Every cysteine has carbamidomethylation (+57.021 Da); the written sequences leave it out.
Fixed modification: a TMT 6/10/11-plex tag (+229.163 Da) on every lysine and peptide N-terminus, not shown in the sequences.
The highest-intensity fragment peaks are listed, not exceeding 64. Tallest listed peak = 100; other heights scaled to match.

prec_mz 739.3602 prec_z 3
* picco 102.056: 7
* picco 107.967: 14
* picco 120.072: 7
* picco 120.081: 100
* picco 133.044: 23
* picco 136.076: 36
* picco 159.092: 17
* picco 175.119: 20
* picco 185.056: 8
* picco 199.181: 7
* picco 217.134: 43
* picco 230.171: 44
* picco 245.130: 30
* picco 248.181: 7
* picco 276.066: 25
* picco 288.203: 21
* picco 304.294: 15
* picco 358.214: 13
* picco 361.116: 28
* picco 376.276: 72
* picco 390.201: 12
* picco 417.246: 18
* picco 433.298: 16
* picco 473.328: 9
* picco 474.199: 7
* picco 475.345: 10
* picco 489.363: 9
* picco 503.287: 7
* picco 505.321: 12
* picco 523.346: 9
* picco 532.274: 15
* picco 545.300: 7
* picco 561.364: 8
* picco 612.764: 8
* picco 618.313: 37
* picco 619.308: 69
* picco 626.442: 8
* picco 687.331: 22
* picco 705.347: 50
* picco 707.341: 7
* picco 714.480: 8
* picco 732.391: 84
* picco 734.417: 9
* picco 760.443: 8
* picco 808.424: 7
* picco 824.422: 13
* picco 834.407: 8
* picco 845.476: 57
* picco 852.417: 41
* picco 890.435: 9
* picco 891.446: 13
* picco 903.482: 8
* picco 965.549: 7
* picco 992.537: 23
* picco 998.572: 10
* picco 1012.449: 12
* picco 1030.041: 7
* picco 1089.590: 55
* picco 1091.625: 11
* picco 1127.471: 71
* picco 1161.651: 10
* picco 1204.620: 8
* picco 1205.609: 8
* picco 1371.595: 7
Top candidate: CLDSFCDPFLISDELR, probability 99%
PTMs: only the fixed ones
Chemical formula: C94[13C]4H151N22[15N]O31S2
Theoretical neutral mass: 2215.0492 Da
Error: +4.3 ppm
Intensity explained: 69%
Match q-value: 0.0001
Species: Rattus norvegicus
Order not fixed by the main ion series: none
Assigned peaks: imm F = 120.08 | y(6) = 732.39 | b(7) = 1127.47 | y(5) = 619.31 | y(7) = 845.48 | y(9) = 1089.59 | b(4) = 705.35 | intact tag = 230.17 | int. PF-CO = 217.13 | b(5) = 852.42 | b(3) = 618.31 | int. PF = 245.13 | int. CD = 276.07 | y(8) = 992.54 | imm C(cam) = 133.04 | b(4)-H2O = 687.33 | y(2) = 288.20 | y(1) = 175.12 | y(3) = 417.25 | y(4) = 532.27 | a(5) = 824.42 | int. PFL = 358.21 | b(1) = 390.20 | b(6) = 1012.45 | b(5)-H2O = 834.41 | y(10) = 1204.62 | y(9)++ = 545.30 | b(2) = 503.29 | b(9) = 1371.60 | imm E = 102.06

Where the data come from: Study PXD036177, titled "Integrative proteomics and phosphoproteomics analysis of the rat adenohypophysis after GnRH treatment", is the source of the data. This sample is of Rattus norvegicus origin. Sample details: material: adenohypophysis; multiplexed conditions: negative control and GnRH (gonadorelin) treated. The digesting enzyme was trypsin. The peptide ions were fragmented by HCD; the mass spectrometer was Q Exactive HF.